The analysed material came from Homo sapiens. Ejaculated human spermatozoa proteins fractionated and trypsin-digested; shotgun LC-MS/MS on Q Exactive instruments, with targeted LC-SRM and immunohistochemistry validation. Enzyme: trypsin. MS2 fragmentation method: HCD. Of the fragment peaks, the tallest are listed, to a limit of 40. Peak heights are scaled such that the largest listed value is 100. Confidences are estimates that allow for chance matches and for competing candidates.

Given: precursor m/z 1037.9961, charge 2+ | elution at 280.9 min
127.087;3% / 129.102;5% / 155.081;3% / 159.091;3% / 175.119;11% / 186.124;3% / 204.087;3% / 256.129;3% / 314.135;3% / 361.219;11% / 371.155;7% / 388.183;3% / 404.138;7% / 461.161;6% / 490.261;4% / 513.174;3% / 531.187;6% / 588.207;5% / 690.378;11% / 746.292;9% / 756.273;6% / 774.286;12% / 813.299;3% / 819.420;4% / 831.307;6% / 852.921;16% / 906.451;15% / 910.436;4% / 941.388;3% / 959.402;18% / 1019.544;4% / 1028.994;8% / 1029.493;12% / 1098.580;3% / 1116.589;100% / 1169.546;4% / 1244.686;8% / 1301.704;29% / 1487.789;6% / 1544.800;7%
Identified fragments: 175.119 y1 | 361.219 y3 | 490.261 y4 | 690.378 y6 | 819.420 y7 | 906.451 y8 | 1019.544 y9 | 1116.589 y10 | 1244.686 y11 | 1301.704 y12 | 1487.789 y13 | 1544.800 y14 | 852.921 y15++ | 910.436 y16++ | 155.081 b2 | 256.129 b3 | 371.155 b4 | 531.187 b5 | 588.207 b6 | 774.286 b7 | 831.307 b8 | 959.402 b9 | 1169.546 b11 | 1098.580 y10-H2O | 513.174 b5-H2O | 756.273 b7-H2O | 813.299 b8-H2O | 941.388 b9-H2O | 127.087 a2 | 746.292 a7 | 1028.994 p-H2O++ | 186.124 GK internal | 314.135 PTD internal | 404.138 C[Carbamidomethyl]GW internal | 461.161 C[Carbamidomethyl]GWG internal | 159.091 imm. W | 1029.493 p-H2O++ 13C
Peptide candidates:
1. GPTDC[Carbamidomethyl]GWGKPISESLESVR (almost certain, 99%)
Molecular formula: C88H139N25O31S
Theoretical neutral mass: 2073.9790 Da
Precursor error: -0.6 ppm
Matched intensity: 97%
Bonds covered: 15 of 18
From protein: Sperm acrosome membrane-associated protein 1 (SPACA1, Q9HBV2)
Position in protein: 117-135
Organism: Homo sapiens